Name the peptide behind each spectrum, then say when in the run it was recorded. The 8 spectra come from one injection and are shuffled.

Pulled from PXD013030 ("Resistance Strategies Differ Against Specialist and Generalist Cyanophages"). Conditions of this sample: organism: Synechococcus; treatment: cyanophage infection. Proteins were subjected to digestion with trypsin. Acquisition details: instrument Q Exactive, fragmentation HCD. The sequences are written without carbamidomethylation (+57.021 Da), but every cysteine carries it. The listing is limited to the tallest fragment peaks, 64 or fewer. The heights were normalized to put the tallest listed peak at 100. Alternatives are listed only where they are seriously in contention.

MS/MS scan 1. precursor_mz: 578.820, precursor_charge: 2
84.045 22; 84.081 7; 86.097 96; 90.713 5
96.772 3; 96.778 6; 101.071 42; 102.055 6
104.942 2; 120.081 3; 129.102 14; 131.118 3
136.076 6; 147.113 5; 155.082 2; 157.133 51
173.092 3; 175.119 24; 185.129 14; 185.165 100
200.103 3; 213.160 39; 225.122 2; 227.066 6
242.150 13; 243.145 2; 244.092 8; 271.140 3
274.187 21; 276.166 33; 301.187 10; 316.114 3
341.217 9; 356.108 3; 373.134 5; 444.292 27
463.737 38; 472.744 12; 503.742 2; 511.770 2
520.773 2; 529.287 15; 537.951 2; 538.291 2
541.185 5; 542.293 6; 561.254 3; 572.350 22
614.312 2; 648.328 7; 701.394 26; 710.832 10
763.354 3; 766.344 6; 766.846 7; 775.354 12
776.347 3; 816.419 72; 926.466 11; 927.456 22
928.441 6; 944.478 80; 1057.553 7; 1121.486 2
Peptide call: VLQDEQGIVR
Confidence: confident
Explained peaks:
mz,ion
84.045,immonium E-H2O
86.097,immonium L/I
101.071,immonium Q
102.055,immonium E
175.119,y1
185.165,a2
213.160,b2
242.150,int LQ
244.092,int QD
274.187,y2
341.217,b3
373.134,int QDE
444.292,y4
463.737,y8-H2O^2
472.744,y8^2
520.773,y9-NH3^2
529.287,y9^2
572.350,y5
701.394,y6
816.419,y7
926.466,y8-H2O
927.456,y8-NH3
944.478,y8
1057.553,y9
Eluted at 90.8 min

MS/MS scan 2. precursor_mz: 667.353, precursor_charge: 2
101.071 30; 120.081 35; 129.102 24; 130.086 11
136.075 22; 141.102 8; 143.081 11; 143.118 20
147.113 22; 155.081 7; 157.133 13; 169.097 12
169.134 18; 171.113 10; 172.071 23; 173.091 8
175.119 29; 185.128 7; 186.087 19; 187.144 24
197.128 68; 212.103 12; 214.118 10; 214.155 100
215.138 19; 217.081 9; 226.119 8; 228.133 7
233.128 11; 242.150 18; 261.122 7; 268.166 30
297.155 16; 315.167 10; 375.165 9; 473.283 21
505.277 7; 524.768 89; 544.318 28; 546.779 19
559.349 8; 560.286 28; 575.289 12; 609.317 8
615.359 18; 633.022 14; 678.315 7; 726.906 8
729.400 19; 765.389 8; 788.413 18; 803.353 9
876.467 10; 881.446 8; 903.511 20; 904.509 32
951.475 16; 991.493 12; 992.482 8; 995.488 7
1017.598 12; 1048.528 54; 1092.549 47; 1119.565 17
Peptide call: LTAPYNDLEAVK
Confidence: confident
Explained peaks:
mz,ion
129.102,y1-H2O
130.086,y1-NH3
136.075,immonium Y
147.113,y1
187.144,a2
197.128,b2-H2O
215.138,b2
268.166,b3-H2O
375.165,int PYN
524.768,y9^2
559.349,y5
560.286,y10^2
788.413,y7
951.475,y8
1048.528,y9
1119.565,y10
Eluted at 136.5 min

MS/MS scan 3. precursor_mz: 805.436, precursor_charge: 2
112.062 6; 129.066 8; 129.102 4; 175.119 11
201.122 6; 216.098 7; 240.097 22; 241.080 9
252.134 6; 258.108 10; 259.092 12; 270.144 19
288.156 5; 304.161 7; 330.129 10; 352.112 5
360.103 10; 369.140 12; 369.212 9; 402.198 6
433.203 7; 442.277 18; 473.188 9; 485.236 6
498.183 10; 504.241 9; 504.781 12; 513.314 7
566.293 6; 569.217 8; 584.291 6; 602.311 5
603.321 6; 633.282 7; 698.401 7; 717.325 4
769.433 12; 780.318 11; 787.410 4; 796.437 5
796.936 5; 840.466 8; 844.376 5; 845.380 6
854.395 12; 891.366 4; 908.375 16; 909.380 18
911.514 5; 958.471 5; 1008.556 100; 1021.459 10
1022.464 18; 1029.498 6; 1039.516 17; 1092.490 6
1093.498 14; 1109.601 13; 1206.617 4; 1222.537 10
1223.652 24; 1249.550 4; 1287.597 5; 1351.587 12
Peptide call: VTSVNTPAAANAAPVAR
Confidence: confident
Explained peaks:
mz,ion
175.119,y1
201.122,b2
216.098,int NT
270.144,b3-H2O
288.156,b3
369.212,b4-H2O
402.198,int TSVN
442.277,y4
504.781,y11^2
513.314,y5
602.311,b6
603.321,y13-H2O^2
698.401,y7
769.433,y8
796.437,parent-H2O^2
796.936,parent-NH3^2
840.466,y9
911.514,y10
1008.556,y11
1109.601,y12
1206.617,y13-NH3
1223.652,y13
Eluted at 92.2 min

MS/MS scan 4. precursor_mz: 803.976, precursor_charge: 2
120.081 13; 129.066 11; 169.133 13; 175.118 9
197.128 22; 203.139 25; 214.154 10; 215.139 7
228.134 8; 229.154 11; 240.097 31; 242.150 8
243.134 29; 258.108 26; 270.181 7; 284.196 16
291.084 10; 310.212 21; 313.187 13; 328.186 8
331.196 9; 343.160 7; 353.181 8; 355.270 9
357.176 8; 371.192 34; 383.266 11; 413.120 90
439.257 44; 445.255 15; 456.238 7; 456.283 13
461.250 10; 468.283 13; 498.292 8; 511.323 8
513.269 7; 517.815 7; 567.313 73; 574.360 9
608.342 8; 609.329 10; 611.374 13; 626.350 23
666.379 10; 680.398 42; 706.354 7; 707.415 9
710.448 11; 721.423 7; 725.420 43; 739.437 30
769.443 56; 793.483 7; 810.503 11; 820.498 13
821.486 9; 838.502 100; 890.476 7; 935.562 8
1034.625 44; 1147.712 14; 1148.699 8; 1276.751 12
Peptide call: IGLVQDLVPVLEQIA
Confidence: confident
Explained peaks:
mz,ion
203.139,y2
270.181,int GLV
284.196,b3
310.212,int LVP
313.187,y3-H2O
328.186,int DLV
331.196,y3
343.160,int VQD
353.181,int LEQ-H2O
355.270,a4
357.176,int QDL
371.192,int LEQ
383.266,b4
439.257,int PVLE
511.323,b5
567.313,int PVLEQ
608.342,b6-H2O
609.329,b6-NH3
626.350,b6
680.398,int PVLEQI
721.423,b7-H2O
739.437,b7
769.443,y7
810.503,a8
820.498,b8-H2O
821.486,b8-NH3
838.502,b8
935.562,b9
1034.625,b10
1147.712,b11
1276.751,b12
Eluted at 226.7 min

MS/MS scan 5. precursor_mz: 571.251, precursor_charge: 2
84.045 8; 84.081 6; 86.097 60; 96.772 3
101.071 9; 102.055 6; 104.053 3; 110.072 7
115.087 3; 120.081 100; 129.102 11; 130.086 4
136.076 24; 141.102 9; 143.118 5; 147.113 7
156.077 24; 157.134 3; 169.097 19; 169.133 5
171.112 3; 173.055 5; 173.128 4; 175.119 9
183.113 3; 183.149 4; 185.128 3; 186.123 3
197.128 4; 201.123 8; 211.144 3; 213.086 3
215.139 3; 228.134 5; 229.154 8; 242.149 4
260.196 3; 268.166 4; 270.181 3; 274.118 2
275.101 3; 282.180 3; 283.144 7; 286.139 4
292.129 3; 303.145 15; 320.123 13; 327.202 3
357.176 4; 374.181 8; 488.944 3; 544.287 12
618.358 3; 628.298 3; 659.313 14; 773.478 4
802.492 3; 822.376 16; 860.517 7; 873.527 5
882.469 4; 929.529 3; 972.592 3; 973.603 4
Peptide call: DGFYDGLAFH
Confidence: confident
Explained peaks:
mz,ion
86.097,immonium L/I
110.072,immonium H
120.081,immonium F
136.076,immonium Y
143.118,int GL-CO
156.077,y1
157.134,int LA-CO
171.112,int GL
173.055,b2
185.128,int LA
242.149,int GLA
286.139,int DGL
292.129,a3
303.145,y2
320.123,b3
357.176,int DGLA
374.181,y3
544.287,y5
659.313,y6
822.376,y7
Eluted at 169.2 min

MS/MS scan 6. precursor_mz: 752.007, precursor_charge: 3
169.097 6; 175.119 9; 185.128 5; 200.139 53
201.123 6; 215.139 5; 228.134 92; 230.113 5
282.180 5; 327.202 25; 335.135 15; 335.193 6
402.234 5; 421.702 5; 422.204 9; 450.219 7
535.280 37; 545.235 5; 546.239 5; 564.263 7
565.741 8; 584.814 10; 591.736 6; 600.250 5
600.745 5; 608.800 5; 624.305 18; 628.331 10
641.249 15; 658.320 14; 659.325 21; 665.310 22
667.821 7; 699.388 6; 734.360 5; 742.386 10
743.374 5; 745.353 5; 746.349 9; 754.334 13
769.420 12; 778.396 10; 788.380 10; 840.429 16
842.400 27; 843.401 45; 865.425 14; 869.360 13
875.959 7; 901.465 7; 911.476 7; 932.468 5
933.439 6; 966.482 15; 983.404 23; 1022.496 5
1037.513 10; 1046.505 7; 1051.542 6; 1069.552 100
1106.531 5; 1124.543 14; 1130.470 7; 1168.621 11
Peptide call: HTDATDIDNFSATSITNN(+0.98)STK
Confidence: fairly confident
Explained peaks:
mz,ion
335.193,y3
450.219,y4
564.263,y5
565.741,b10^2
600.250,b11-H2O^2
600.745,b11-NH3^2
641.249,b6
665.310,y6
754.334,b7
778.396,y7
865.425,y8
869.360,b8
966.482,y9
983.404,b9
1037.513,y10
1106.531,y11-H2O
1124.543,y11
1130.470,b10
Eluted at 130.7 min

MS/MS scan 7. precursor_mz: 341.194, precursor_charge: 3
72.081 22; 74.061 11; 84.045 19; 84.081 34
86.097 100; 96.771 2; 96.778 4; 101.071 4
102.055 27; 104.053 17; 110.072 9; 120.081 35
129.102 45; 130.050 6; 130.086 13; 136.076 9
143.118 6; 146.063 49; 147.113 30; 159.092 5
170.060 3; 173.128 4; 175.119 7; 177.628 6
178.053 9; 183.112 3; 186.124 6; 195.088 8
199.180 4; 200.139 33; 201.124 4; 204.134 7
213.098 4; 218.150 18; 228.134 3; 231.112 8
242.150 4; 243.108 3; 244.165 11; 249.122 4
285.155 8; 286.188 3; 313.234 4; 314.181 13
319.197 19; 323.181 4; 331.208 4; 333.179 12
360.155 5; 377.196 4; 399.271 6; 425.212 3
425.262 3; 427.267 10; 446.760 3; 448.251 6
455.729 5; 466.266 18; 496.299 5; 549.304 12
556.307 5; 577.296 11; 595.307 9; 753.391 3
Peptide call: GKGAIEFTAK
Confidence: confident
Explained peaks:
mz,ion
74.061,y1^2
84.045,immonium E-H2O
84.081,immonium K-NH3
86.097,immonium L/I
102.055,immonium E
120.081,immonium F
129.102,y1-H2O
130.086,y1-NH3
147.113,y1
186.124,b2
200.139,y2-H2O
201.124,y2-NH3
218.150,y2
242.150,int GAI
286.188,a4
314.181,b4
319.197,y3
399.271,a5
427.267,b5
448.251,y4-H2O
466.266,y4
556.307,b6
577.296,y5-H2O
595.307,y5
Eluted at 69.8 min

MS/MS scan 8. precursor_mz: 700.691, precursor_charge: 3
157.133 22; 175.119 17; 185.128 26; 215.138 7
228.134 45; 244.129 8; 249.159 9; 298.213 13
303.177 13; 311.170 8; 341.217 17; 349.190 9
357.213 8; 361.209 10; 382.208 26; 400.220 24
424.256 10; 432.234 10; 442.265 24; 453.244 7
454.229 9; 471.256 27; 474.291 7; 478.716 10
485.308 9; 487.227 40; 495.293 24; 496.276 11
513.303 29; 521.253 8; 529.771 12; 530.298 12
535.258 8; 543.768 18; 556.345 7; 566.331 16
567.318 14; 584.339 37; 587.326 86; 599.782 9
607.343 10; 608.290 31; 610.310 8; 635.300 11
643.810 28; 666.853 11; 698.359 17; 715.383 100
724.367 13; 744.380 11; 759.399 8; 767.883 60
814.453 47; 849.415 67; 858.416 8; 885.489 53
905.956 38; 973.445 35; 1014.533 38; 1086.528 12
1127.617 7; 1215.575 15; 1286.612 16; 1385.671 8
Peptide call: AGRFPSQNDLEAVQGNIQR
Confidence: confident
Explained peaks:
mz,ion
175.119,y1
228.134,int VQ
303.177,y2
432.234,b4
478.716,b9-NH3^2
487.227,b9^2
530.298,y4
535.258,b10-NH3^2
543.768,b10^2
587.326,y5
599.782,b11-NH3^2
608.290,b11^2
635.300,b12-NH3^2
643.810,b12^2
698.359,y6-NH3
715.383,y6
744.380,b7
814.453,y7
858.416,b8
885.489,y8
973.445,b9
1014.533,y9
1086.528,b10
1127.617,y10
1215.575,b11
1286.612,b12
1385.671,b13
Eluted at 135.1 min